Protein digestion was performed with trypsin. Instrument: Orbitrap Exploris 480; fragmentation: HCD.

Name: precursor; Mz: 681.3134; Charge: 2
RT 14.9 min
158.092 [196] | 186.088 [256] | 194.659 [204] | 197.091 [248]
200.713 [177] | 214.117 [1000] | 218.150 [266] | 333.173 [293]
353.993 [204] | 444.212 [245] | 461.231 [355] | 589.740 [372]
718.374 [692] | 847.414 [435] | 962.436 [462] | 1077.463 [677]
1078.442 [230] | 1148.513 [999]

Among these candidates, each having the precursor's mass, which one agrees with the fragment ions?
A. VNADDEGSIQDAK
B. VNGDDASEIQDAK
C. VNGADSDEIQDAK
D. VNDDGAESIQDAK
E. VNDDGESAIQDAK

Option A, VNADDEGSIQDAK. Looking at matched b and y ions, we get 9 for A, 5 for B, 5 for C, 5 for D and 5 for E.

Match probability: 0.99
Assigned peaks:
158.092	int. NA-CO
186.088	int. NA
197.091	b2-NH3
214.117	b2
218.150	y2
333.173	y3
444.212	y4-NH3
461.231	y4
718.374	y7
847.414	y8
962.436	y9
1077.463	y10
1148.513	y11